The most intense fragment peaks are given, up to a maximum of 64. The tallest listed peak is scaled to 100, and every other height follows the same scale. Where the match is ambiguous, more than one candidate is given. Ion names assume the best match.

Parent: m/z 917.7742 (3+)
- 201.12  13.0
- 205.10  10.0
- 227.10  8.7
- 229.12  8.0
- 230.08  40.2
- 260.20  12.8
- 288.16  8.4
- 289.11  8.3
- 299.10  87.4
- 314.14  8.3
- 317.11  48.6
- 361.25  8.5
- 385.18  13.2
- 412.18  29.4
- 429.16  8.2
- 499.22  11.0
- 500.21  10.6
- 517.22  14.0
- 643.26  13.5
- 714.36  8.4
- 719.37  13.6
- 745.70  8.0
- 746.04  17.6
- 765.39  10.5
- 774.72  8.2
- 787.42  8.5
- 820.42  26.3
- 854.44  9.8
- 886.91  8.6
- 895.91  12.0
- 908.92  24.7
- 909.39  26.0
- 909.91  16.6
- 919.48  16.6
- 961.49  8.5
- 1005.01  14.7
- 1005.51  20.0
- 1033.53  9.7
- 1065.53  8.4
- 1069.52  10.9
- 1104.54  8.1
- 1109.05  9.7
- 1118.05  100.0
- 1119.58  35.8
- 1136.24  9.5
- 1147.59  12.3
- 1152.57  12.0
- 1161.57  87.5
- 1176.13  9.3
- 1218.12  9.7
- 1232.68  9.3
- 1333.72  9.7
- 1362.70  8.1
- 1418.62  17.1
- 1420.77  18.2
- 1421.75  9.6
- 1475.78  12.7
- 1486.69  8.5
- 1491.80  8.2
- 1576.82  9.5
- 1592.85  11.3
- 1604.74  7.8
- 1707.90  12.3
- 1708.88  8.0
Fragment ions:
* 1118.05 = y21++
* 1161.57 = y22++
* 299.10 = b3-H2O
* 317.11 = b3
* 230.08 = b2
* 412.18 = b4-H2O
* 820.42 = y7
* 1005.51 = y19++ iso1
* 1420.77 = y13
* 919.48 = y8
* 1005.01 = y19++
* 517.22 = b5
* 719.37 = y6
* 643.26 = internal-PESDVD
* 201.12 = internal-SI
* 1152.57 = y22-H2O++
* 1592.85 = y15
* 499.22 = b5-H2O
* 1069.52 = y20++
* 500.21 = b5-NH3
* 854.44 = y16++
* 1333.72 = y12
* 1218.12 = y23++
* 1109.05 = y21-H2O++
* 1232.68 = y11
* 227.10 = internal-PE
* 961.49 = y18++
* 288.16 = internal-SIS
* 289.11 = a3
* 1491.80 = y14
* 429.16 = internal-PESD
Sequence: DNSISPESDVDTASTISLVTGETERK (0.99)
Elemental formula: C112H187N31O49 | Share of listed intensity explained: 64% | Bond coverage: 16 of 25 | Measured neutral mass: 2750.301 Da

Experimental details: Species listed for the study: Homo sapiens and Mus musculus. Digestion: trypsin. Mass spectrometer: Q Exactive.